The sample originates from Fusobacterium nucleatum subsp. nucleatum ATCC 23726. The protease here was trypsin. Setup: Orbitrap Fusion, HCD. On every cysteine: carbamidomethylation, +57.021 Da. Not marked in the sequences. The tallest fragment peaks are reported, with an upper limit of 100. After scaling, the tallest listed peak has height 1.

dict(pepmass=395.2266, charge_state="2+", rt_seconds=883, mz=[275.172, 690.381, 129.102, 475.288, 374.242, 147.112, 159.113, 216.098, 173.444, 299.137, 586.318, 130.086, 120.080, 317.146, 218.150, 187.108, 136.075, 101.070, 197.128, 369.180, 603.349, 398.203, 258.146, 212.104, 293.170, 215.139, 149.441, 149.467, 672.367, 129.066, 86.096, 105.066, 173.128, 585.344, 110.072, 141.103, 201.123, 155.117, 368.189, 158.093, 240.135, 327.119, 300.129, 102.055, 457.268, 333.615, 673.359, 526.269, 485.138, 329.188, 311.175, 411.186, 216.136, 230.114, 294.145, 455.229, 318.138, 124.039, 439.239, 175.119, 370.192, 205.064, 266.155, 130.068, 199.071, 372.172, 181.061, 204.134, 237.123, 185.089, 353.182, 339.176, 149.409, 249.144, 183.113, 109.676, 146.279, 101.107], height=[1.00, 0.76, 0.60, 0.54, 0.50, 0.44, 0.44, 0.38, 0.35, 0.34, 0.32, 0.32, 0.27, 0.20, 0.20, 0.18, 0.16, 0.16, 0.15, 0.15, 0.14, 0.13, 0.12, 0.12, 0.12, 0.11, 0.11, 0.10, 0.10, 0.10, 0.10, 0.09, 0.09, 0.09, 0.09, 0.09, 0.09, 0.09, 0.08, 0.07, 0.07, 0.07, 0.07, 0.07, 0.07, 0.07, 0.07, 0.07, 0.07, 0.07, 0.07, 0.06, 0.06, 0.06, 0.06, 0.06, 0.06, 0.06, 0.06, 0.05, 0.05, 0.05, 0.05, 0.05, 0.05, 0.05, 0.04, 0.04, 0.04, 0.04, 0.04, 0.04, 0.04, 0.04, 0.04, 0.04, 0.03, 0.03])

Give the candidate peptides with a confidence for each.
VSQTVGAK (0.99)

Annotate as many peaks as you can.
y1 at 147.112, y2 at 218.150, y3 at 275.172, y4 at 374.242, y5 at 475.288, y6 at 603.349, y7 at 690.381, b2 at 187.108, y1-H2O at 129.102, y1-NH3 at 130.086, y2-NH3 at 201.123, y3-NH3 at 258.146, y6-H2O at 585.344, y6-NH3 at 586.318, y6-H2O++ at 293.170, y7-H2O at 672.367, y7-NH3 at 673.359, b4-H2O at 398.203, a2 at 159.113, int. GA at 129.066, int. QT-H2O at 212.104, int. SQ at 216.098, int. QT at 230.114, int. SQT-H2O at 299.137, int. SQT at 317.146, immonium Q at 101.070, immonium K at 101.107

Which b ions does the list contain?
b2.

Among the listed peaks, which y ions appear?
y1, y2, y3, y4, y5, y6 and y7.

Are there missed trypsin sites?
No.

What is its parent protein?
Glutaconyl-CoA decarboxylase subunit beta (gcdB, D5RC26), residues 331 to 338.